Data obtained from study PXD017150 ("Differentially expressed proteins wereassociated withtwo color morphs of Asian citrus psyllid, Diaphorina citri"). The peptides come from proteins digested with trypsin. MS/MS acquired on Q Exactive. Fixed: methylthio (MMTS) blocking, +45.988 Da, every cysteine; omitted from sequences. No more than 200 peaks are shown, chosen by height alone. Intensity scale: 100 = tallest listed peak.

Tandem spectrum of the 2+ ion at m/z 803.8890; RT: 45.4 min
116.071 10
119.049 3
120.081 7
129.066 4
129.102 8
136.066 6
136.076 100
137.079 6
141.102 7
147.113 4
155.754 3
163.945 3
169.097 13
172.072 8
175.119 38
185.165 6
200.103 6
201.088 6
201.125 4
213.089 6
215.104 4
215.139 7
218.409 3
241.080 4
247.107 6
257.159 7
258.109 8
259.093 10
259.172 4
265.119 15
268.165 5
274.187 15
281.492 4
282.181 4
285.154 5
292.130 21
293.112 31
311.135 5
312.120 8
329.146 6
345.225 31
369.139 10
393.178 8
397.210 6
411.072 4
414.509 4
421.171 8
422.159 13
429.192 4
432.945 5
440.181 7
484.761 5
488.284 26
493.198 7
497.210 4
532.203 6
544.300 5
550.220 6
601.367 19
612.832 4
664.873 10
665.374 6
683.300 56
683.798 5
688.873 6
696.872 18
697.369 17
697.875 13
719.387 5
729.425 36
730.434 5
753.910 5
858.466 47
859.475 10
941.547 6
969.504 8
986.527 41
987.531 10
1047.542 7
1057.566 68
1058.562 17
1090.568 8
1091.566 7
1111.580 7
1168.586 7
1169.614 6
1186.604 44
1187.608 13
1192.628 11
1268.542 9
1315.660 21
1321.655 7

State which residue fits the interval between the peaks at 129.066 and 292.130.
That is a gap of 163.064, so it matches tyrosine (Y) (residue mass 163.063).

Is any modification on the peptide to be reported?
Yes, the peptide has methylation on E11.

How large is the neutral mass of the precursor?
1605.763 Da, the result of (m/z minus 1.00728) times 2.

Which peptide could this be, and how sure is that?
1. GAYEEAQEQLE[Methyl]AVR (prob. 90%)

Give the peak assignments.
175.119 (y1) | 274.187 (y2) | 345.225 (y3) | 488.284 (y4) | 601.367 (y5) | 729.425 (y6) | 858.466 (y7) | 986.527 (y8) | 1057.566 (y9) | 1186.604 (y10) | 1315.660 (y11) | 129.066 (b2) | 292.130 (b3) | 421.171 (b4) | 550.220 (b5) | 257.159 (y2-17) | 969.504 (y8-17) | 484.761 (y8-18^2) | 1168.586 (y10-18) | 532.203 (b5-18) | 393.178 (a4) | 200.103 (AQ internal) | 201.088 (EA internal) | 215.104 (E[Methyl]A internal) | 241.080 (EE-18 internal) | 258.109 (QE internal) | 259.093 (EE internal) | 265.119 (YE-28 internal) | 293.112 (YE internal) | 311.135 (EAQ-18 internal) | 329.146 (EAQ internal) | 422.159 (YEE internal) | 136.076 (imm(Y)) | 137.079 (imm(Y) 13C) | 730.434 (y6 13C) | 859.475 (y7 13C) | 987.531 (y8 13C) | 1058.562 (y9 13C) | 1187.608 (y10 13C)

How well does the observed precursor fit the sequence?
Theoretical m/z 803.8890; mass error 0.0 ppm.